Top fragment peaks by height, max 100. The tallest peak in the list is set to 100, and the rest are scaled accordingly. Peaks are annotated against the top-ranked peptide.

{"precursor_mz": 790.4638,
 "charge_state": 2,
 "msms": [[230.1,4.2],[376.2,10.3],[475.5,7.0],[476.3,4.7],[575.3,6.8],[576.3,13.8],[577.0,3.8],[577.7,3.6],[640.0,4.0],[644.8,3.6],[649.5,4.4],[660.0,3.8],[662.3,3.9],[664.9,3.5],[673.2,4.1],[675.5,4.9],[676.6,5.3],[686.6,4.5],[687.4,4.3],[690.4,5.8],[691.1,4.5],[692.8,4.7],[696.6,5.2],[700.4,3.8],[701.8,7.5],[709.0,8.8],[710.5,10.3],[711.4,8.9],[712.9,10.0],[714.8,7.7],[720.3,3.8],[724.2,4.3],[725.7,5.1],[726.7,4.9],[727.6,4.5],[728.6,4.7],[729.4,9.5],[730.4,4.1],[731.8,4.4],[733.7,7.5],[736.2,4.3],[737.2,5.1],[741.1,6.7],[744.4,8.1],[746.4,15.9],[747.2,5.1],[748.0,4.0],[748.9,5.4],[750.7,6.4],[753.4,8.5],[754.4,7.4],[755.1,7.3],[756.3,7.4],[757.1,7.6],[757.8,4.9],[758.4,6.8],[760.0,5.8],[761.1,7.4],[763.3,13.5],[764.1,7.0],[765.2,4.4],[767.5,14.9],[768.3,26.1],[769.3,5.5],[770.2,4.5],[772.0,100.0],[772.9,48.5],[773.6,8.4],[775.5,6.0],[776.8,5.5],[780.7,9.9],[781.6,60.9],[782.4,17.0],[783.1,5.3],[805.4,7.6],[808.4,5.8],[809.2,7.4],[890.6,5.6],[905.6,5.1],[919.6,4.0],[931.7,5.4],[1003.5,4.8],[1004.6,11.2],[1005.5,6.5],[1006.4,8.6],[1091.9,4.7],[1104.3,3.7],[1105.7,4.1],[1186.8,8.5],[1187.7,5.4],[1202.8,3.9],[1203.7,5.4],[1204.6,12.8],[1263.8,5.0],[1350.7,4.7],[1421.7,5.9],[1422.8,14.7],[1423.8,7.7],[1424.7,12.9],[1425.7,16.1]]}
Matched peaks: no ion series assigned
Ranking: unidentified

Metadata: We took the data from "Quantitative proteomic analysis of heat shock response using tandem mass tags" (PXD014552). The sample analysed here came from Saccharomyces cerevisiae. Sample details: run type: fraction series; method: TMT 2-plex, multinotch SPS-MS3, Orbitrap Fusion; fraction: fraction 19. Fragment masses are of low resolution, good to about 0.5 m/z.